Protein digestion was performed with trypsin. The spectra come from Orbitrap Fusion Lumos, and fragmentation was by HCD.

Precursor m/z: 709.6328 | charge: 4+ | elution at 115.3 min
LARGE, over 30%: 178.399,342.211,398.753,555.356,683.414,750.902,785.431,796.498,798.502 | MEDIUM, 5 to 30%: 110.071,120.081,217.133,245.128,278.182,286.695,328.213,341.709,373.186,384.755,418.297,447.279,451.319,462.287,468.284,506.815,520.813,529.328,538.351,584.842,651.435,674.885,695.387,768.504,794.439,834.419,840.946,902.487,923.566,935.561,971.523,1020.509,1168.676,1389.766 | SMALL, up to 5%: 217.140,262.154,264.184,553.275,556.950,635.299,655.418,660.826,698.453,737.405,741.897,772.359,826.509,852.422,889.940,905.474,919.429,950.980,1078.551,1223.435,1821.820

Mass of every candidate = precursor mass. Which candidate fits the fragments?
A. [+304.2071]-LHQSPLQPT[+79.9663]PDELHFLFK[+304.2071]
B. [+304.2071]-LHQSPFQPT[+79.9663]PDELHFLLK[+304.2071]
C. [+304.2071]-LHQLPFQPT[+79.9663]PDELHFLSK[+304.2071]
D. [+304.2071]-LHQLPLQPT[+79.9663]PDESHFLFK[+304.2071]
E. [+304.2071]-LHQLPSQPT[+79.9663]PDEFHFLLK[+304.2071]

Answer: C

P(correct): 0.99
Peak annotations:
- 342.211: b3++
- 555.356: b2
- 796.498: b4
- 798.502: y4
- 398.753: b4++
- 683.414: b3
- 785.431: y11-H3PO4++
- 373.186: int. PFQ
- 538.351: y2
- 651.435: y3
- 418.297: b1
- 695.387: y9++
- 451.319: y1
- 217.133: int. PF-CO
- 245.128: int. PF
- 110.071: imm(H)
- 834.419: y11++
- 971.523: y14-H3PO4++
- 935.561: y5
- 768.504: a4
- 1168.676: b7
- 278.182: b2++
- 1389.766: y9
- 674.885: b9-H3PO4++
- 120.081: imm(F)
- 1020.509: y14++
- 520.813: b6++
- 584.842: b7++
- 447.279: b5++
- 468.284: y5++
- 889.940: y12-NH3++
- 655.418: a3
- 950.980: b13++